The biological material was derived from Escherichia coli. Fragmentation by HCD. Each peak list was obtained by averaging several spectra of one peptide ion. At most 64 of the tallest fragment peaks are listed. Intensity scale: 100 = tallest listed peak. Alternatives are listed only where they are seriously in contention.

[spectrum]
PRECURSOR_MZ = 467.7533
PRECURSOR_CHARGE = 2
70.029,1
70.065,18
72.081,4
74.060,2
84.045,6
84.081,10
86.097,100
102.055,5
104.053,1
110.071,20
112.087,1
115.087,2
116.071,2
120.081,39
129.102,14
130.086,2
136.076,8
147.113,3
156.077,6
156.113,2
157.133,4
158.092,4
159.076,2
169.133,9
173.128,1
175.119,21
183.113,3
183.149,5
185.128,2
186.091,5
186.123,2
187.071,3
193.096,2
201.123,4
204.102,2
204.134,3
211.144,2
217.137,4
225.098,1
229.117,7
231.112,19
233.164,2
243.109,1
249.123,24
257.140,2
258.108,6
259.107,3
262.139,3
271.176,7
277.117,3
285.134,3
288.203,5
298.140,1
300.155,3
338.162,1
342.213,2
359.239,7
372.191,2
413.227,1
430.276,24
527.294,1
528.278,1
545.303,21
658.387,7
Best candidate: EFLDAAIR (0.99)
Modifications: none; Formula: C42H67N11O13; Calculated monoisotopic mass: 933.4920 Da; Order not fixed by the main ion series: E1-F2
What each peak is:
y1 +R: 175.119
y2 +I: 288.203
y3 +A: 359.239
y4 +A: 430.276
y5 +D: 545.303
y6 +L: 658.387
b2 +EF: 277.117
y1-17: 158.092
y2-17: 271.176
y3-17: 342.213
y5-18: 527.294
y5-17: 528.278
b2-18: 259.107
b3-18: 372.191
a1: 102.055
a2: 249.123
AI-28 internal: 157.133
DA-28 internal: 159.076
AI internal: 185.128
DA internal: 187.071
LD-28 internal: 201.123
LD internal: 229.117
DAA internal: 258.108
LDA internal: 300.155
imm. E-18: 84.045
imm. L/I: 86.097
imm. R-17: 112.087
imm. F: 120.081